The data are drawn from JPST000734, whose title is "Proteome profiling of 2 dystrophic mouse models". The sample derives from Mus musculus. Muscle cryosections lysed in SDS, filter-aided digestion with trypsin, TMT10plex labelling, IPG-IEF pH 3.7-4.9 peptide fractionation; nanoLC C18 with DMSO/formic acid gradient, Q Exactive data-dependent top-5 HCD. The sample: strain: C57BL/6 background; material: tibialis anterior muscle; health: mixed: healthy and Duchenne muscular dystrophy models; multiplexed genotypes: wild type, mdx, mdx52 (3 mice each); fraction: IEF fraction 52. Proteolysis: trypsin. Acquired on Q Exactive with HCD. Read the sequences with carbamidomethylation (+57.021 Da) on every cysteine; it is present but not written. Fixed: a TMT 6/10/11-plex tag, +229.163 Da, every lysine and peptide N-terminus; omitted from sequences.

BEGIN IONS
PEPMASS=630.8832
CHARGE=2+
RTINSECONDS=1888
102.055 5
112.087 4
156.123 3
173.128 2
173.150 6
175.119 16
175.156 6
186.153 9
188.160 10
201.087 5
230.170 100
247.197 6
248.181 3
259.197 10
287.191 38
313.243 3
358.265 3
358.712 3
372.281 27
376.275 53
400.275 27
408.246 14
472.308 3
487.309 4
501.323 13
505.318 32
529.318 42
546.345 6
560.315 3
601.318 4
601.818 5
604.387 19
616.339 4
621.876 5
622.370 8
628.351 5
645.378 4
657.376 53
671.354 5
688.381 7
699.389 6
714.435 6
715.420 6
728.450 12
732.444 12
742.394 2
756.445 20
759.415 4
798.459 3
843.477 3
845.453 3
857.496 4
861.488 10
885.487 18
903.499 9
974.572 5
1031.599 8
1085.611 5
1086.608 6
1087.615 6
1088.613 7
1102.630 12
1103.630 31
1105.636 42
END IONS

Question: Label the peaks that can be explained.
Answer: y1 +K at 376.28; y2 +E at 505.32; y3 +V at 604.39; y4 +Q at 732.44; y5 +E at 861.49; y6 +L at 974.57; b1 +G at 287.19; b2 +L at 400.28; b3 +E at 529.32; b4 +Q at 657.38; b5 +V at 756.45; b6 +E at 885.49; y1-H2O at 358.27; y2-H2O at 487.31; y4-H2O at 714.44; y4-NH3 at 715.42; y5-H2O at 843.48; a1 at 259.20; a2 at 372.28; a3 at 501.32; a5 at 728.45; a6 at 857.50; precursor-H2O 2+ at 621.88; precursor-NH3 2+ at 622.37; Imm-E at 102.06; intact tag at 230.17

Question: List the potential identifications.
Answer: GLEQVEK [very strong]

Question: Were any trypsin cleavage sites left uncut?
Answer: Missed sites: 0.

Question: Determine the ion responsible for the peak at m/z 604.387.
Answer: m/z 604.387: y3, the last 3 residues (VEK), charge 1+.

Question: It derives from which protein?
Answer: Alpha-actinin-3 (Actn3, O88990), residues 383 to 389.

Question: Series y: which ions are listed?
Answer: y1, y2, y3, y4, y5 and y6.